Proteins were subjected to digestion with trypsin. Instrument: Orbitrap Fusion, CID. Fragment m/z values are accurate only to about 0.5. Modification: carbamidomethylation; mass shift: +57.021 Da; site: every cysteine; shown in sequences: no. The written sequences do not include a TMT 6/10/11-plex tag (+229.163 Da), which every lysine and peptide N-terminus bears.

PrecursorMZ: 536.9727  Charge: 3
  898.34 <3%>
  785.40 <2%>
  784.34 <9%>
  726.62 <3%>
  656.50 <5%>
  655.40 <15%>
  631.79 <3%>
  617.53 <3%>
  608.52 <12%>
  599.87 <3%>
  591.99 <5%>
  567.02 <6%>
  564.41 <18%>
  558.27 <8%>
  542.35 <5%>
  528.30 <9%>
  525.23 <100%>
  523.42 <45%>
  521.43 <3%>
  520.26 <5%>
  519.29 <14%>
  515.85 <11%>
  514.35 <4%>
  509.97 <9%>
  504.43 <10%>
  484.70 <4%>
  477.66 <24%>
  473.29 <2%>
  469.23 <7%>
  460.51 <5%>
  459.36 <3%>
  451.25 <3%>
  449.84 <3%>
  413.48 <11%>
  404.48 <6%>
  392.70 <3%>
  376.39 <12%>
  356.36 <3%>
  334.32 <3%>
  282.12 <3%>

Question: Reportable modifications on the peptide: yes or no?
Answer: Yes, oxidation on M8.

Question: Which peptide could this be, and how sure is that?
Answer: AGAIIENM(+15.99)STK
Certainty: 99%

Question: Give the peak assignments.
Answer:
356.36,y4++
376.39,y1
413.48,y5++
449.84,b7++
459.36,y2-H2O
477.66,y6++
523.42,b8++
525.23,y7-H2O++
542.35,b4
564.41,y3
567.02,b9++
608.52,b10-H2O++
655.40,b5
656.50,b5 M+1
784.34,b6
785.40,b6 M+1

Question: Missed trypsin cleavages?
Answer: There are none.

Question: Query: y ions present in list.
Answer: y1, y3, y4, y5 and y6.

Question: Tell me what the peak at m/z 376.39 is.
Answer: m/z 376.39 corresponds to y1, i.e. the last residue (K), charge 1+.